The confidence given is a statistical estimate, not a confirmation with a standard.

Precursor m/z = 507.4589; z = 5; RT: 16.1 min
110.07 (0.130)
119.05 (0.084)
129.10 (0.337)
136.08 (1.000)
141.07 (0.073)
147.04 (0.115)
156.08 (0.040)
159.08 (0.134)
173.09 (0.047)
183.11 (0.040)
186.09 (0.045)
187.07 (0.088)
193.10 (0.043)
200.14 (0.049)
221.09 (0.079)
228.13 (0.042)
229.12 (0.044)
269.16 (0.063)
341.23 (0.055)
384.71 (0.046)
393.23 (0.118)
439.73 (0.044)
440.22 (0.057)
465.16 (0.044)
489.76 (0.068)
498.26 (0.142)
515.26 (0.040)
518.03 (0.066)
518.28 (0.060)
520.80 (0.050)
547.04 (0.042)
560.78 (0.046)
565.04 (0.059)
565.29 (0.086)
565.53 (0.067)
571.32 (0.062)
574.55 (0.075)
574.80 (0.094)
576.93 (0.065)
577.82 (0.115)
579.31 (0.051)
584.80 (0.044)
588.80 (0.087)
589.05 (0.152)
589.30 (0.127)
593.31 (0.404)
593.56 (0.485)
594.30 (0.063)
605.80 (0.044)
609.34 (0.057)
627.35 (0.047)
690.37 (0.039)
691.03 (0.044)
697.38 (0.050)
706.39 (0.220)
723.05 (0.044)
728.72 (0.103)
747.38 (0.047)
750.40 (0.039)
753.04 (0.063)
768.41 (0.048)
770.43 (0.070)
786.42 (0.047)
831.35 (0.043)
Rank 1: YGEDDKNATKGTVNTEEKRKHI
Probability correct: 0.99
Modifications: none | Calculated mass: 2532.2568 Da | Bonds covered: 12 of 21 | Measured neutral mass: 2532.258 Da | Order not fixed by the main ion series: Y1-G2, D5-K6, A8-T9, G11-T12, T15-E17, K18-K20, H21-I22
Matched peaks: 269.16 y2 +HI | 341.23 y5^2+ +KRK | 520.80 y8^2+ +TEE | 577.82 y9^2+ +N | 627.35 y10^2+ +V | 706.39 y12^2+ +GT | 770.43 y13^2+ +K | 571.32 y15^3+ +AT | 609.34 y16^3+ +N | 690.37 y18^3+ +DK | 728.72 y19^3+ +D | 221.09 b2 +YG | 465.16 b4 +ED | 697.38 y12-18^2+ | 193.10 a2 | 110.07 immonium H | 136.08 immonium Y

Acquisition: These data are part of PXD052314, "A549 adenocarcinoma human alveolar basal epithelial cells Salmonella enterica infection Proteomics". The study covers Escherichia coli and Homo sapiens. Recorded for this sample: strain: A549; material: cells. The peptides were measured without protease digestion. Peptides were fragmented with HCD and the spectra were recorded on Orbitrap Exploris 480.